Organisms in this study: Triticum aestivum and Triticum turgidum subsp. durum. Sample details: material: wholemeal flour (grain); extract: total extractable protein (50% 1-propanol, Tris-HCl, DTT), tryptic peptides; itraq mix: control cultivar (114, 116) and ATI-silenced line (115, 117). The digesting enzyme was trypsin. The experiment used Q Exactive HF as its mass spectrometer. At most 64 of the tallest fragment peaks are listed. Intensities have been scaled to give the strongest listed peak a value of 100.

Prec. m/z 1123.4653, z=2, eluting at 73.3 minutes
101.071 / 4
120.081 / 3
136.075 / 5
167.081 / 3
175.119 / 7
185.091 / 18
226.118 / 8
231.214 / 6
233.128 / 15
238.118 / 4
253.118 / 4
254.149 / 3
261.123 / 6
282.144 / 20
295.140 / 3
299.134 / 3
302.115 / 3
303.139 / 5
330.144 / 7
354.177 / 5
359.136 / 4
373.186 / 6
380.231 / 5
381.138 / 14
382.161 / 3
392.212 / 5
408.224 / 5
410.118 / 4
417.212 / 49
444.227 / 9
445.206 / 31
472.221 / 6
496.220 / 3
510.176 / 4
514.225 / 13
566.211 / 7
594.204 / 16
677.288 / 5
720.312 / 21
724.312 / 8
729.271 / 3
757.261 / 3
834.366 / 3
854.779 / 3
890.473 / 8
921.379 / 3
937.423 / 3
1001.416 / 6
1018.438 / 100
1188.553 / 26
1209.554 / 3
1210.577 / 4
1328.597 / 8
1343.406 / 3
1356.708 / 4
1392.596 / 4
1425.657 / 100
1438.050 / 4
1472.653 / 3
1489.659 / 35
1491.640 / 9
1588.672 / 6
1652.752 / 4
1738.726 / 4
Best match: [Acetyl]-TGPYC[Methylthio]YPGMGLPSNPLEGC[Methylthio]R
ID confidence: 90%
Mods: acetylation on the N-terminus, methylthio (MMTS) blocking on C5 and methylthio (MMTS) blocking on C19
Chemical formula: C95H144N24O29S5
Intensity explained: 28%
Bonds covered: 8 of 19
Stretches of unproven order: T1-M9, G10-L11, P15-L16, G18-C19
Marked peaks: 175.119 y1; 381.138 y3; 510.176 y4; 720.312 y6; 834.366 y7; 921.379 y8; 1018.438 y9; 1188.553 y11; 1001.416 y9-NH3; 299.134 internal PSN; 410.118 internal PYC[Methylthio]; 136.075 imm(Y)